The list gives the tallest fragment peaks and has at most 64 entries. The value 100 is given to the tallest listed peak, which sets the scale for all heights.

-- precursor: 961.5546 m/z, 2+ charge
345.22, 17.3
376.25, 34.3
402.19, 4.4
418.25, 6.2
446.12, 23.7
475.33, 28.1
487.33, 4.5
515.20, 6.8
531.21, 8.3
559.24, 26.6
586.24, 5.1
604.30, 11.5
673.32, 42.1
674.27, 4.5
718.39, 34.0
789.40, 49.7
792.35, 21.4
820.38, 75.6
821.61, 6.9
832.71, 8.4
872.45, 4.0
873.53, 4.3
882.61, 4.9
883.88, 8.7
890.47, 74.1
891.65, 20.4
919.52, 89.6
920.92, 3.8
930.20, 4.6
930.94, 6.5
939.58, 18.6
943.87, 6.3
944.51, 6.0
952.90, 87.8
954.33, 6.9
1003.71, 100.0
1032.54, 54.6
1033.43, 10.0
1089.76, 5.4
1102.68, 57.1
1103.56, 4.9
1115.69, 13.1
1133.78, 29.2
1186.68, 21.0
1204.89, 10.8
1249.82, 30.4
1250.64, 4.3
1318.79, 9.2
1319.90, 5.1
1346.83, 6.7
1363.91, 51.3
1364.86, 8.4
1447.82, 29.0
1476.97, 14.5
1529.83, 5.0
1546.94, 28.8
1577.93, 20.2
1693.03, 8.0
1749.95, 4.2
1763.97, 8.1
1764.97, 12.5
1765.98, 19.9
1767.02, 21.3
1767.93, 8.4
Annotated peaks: 376.25 y1 +K[TMT6plex], 475.33 y2 +V, 604.30 y3 +E, 718.39 y4 +N, 789.40 y5 +A, 890.47 y6 +T, 1003.71 y7 +L, 1102.68 y8 +V, 1249.82 y9 +F, 1363.91 y10 +N, 1476.97 y11 +I, 1577.93 y12 +T, 345.22 b1 +[TMT6plex]-D, 559.24 b3 +TI, 673.32 b4 +N, 820.38 b5 +F, 919.52 b6 +V, 1032.54 b7 +L, 1133.78 b8 +T, 1318.79 b10 +AN, 1447.82 b11 +E, 1546.94 b12 +V, 586.24 y3-H2O, 872.45 y6-H2O, 873.53 y6-NH3, 1346.83 y10-NH3, 1115.69 b8-H2O, 1186.68 b9-H2O, 1529.83 b12-NH3, 418.25 a2, 531.21 a3, 792.35 a5, 446.12 b2 or y6++, 952.90 parent-H2O++, 674.27 b4 13C, 891.65 y6 13C, 1033.43 b7 13C, 1103.56 y8 13C, 1250.64 y9 13C, 1319.90 b10 13C, 1364.86 y10 13C
Proposed sequence: [TMT6plex]-DTINFVLTANEVK[TMT6plex]
Assignment confidence: near certain, 99%
Modified residues: a TMT 6/10/11-plex tag on the N-terminus and a TMT 6/10/11-plex tag on K13; Precursor error: +1.1 ppm; Share of listed intensity explained: 86%; Backbone bonds with an ion: 12 of 12; Observed mass: 1921.095 Da

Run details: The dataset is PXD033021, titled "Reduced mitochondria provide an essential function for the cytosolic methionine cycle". In terms of species, the sample is from Paratrimastix pyriformis. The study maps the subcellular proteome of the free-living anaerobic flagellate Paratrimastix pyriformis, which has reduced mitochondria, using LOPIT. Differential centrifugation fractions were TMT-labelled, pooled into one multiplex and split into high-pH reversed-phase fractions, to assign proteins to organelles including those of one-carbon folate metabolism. The sample: material: cells; tmt channels: differential centrifugation subcellular fractions (LOPIT). Digestion: trypsin. Measured on Orbitrap Fusion (CID). Low-resolution MS/MS; allow 0.5 m/z on fragment masses.